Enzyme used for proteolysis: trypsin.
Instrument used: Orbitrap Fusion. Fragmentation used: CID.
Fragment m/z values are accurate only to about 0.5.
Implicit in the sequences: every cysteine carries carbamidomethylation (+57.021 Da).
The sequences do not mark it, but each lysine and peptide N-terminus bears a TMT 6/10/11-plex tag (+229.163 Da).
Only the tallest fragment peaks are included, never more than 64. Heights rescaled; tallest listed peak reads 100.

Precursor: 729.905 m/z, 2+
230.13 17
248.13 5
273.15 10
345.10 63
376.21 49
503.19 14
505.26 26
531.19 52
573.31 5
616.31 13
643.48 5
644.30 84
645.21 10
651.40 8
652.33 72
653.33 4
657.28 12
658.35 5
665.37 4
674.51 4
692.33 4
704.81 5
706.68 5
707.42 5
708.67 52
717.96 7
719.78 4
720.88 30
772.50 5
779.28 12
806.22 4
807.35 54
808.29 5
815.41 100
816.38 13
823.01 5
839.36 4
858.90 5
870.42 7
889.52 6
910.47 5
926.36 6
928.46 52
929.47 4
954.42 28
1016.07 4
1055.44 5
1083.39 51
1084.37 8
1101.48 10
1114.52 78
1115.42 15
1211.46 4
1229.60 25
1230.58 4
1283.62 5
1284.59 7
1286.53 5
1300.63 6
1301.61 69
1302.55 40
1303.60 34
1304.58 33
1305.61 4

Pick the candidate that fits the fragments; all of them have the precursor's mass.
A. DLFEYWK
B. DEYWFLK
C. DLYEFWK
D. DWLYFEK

D, i.e. DWLYFEK. Tally of matched b and y ions: 4 for A, 5 for B, 4 for C and 12 for D.

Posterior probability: 99%
Annotation: {"376.21": "y1", "505.26": "y2", "652.33": "y3", "815.41": "y4", "928.46": "y5", "1114.52": "y6", "345.10": "b1", "531.19": "b2", "644.30": "b3", "807.35": "b4", "954.42": "b5", "1083.39": "b6", "910.47": "y5-H2O", "503.19": "a2", "616.31": "a3", "779.28": "a4", "1055.44": "a6", "720.88": "precursor-H2O^2+", "645.21": "b3 isotope", "653.33": "y3 isotope", "808.29": "b4 isotope", "816.38": "y4 isotope", "929.47": "y5 isotope", "1084.37": "b6 isotope", "1115.42": "y6 isotope"}